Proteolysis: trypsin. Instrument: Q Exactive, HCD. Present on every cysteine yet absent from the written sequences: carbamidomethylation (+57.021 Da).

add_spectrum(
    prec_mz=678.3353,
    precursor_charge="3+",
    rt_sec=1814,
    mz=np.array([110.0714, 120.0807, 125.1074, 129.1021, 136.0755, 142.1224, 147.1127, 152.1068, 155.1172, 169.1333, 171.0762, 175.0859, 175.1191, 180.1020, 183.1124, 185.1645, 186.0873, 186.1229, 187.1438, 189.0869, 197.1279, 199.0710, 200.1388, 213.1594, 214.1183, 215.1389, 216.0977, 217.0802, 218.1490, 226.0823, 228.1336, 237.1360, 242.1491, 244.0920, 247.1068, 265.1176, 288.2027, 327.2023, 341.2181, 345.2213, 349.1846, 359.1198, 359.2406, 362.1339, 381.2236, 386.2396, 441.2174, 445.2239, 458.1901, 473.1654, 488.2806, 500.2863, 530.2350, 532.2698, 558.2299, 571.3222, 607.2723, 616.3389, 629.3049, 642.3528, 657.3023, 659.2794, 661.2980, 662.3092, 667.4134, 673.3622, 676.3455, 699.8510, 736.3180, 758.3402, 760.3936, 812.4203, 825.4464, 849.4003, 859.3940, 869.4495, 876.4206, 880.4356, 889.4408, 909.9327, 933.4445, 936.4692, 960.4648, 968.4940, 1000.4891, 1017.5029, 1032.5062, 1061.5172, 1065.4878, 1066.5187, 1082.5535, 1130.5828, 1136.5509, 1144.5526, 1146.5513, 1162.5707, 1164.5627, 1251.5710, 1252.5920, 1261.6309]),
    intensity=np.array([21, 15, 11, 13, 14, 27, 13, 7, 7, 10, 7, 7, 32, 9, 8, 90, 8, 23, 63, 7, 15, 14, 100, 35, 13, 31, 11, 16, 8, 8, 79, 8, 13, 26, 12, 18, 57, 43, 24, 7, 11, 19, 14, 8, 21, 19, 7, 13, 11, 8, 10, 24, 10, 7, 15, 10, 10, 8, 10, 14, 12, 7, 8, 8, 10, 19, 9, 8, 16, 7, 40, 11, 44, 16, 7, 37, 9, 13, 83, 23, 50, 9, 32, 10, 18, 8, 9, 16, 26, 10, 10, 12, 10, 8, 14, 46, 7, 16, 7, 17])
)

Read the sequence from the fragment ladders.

Converting the precursor at m/z 678.3353 (3+) to neutral mass gives 2031.984 Da.

y series, reading in from the C-terminus, initial value water plus a proton (19.018):
y1 175.1191: +156.1013 = R
y2 288.2027: +113.0836 = L/I
y3 359.2406: +71.0379 = A
y4 488.2806: +129.0400 = E
y5 616.3389: +128.0583 = Q
y6 673.3622: +57.0233 = G
y7 760.3936: +87.0314 = S
y8 889.4408: +129.0472 = E
y9 960.4648: +71.0240 = A
y10 1061.5172: +101.0524 = T
y11 1162.5707: +101.0535 = T
y12 1261.6309: +99.0602 = V
From the final y ion to the full peptide (MH+): 771.36 = an unread stretch

b ladder as read from the N-terminus, with a proton (1.007) as the base:
b2 215.1389: +214.1316 = a gap that may be L/I + T (this step gives no order)
b(n) 1144.5526: +929.4137 = an unread stretch

b 215.1389 plus y 1261.6309 differs from the neutral mass plus two protons by 557.23 = an unread stretch

Putting the steps together: [gap 214.1316][gap 557.23]VTTAESGQEALR. This is not a full sequence. Read L as L or I.

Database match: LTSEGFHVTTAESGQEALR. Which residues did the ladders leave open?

214.1316 = LT (calculated 214.132)
557.23 = SEGFH (calculated 557.223)
Peptide mass: 2031.986 Da (calculated).

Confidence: very high, 99%
What each peak is:
110.0714 H immonium
120.0807 F immonium
175.1191 y1+
187.1438 a2+
197.1279 b2-H2O+
215.1389 b2+
288.2027 y2+
359.2406 y3+
445.2239 y8++
488.2806 y4+
616.3389 y5+
673.3622 y6+
699.8510 y13++
760.3936 y7+
889.4408 y8+
909.9327 y17++
960.4648 y9+
1061.5172 y10+
1144.5526 b11+
1162.5707 y11+
1261.6309 y12+